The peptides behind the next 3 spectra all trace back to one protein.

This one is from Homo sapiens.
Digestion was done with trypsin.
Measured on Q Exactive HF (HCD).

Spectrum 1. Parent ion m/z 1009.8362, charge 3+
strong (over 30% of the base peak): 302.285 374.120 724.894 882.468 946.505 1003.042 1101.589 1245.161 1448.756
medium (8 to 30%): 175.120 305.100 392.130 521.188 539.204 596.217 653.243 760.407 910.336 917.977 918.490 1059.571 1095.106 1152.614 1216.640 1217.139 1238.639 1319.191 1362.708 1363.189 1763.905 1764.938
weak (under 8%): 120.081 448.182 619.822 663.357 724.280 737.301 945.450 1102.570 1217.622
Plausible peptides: {"(ac)-MMSFGGADALLGAPFAPLHGGGSLHYALAR": "99%"}
Matched peaks:
y1: 175.120
y11: 1101.589
y12: 1238.639
y12 2+: 619.822
y14: 1448.756
y14 2+: 724.894
y15 2+: 760.407
y17: 1763.905
y17 2+: 882.468
y18 2+: 917.977
y19 2+: 946.505
y20 2+: 1003.042
y21 2+: 1059.571
y22 2+: 1095.106
y23 2+: 1152.614
y25 2+: 1216.640
y26 2+: 1245.161
b2: 305.100
b3: 392.130
b4: 539.204
b5: 596.217
b6: 653.243
b7: 724.280
b9: 910.336
b3-H2O: 374.120
b4-H2O: 521.188
PFAPLH internal: 663.357
Imm-F: 120.081

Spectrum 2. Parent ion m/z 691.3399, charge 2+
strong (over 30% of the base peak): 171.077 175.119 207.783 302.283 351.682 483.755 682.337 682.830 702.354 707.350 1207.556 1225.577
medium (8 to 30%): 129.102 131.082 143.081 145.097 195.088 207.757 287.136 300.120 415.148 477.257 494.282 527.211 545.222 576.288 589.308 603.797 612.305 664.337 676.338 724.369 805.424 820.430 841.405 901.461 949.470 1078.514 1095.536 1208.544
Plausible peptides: {"SAQEEITEYRR": "99%"}
Matched peaks:
y1: 175.119
y3: 494.282
y5: 724.369
y7 2+: 483.755
y8: 1095.536
y9 2+: 612.305
b3: 287.136
b5: 545.222
b10: 1207.556
y3-NH3: 477.257
y5-NH3: 707.350
y6-NH3: 820.430
y7-NH3: 949.470
y8-NH3: 1078.514
y9-NH3 2+: 603.797
b5-H2O: 527.211
a2: 131.082
precursor-H2O 2+: 682.337
precursor-NH3 2+: 682.830

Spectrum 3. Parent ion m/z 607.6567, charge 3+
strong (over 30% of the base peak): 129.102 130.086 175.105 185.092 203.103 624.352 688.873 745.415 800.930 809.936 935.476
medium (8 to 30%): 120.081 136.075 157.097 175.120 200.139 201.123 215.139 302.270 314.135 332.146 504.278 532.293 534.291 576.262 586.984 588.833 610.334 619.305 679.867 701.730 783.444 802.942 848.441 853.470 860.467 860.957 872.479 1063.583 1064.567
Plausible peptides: {"TTELEALKSTKDSLER": "99%"}
Matched peaks:
y1: 175.120
y4: 504.278
y5: 619.305
y7: 848.441
y8: 935.476
y9: 1063.583
y9 2+: 532.293
y10 2+: 588.833
y11 2+: 624.352
y12 2+: 688.873
y13 2+: 745.415
y14 2+: 809.936
y15 2+: 860.467
b2: 203.103
b3: 332.146
y12-H2O 2+: 679.867
y14-H2O 2+: 800.930
b2-H2O: 185.092
b3-H2O: 314.135
a2: 175.105
SL internal: 201.123

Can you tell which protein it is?
Neurofilament heavy polypeptide (NEFH, P12036).

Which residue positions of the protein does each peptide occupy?
MMSFGGADALLGAPFAPLHGGGSLHYALAR (1-30), SAQEEITEYRR (313-323), TTELEALKSTKDSLER (329-344).

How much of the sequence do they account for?
They cover 6% of the protein, 57 of its 1020 residues.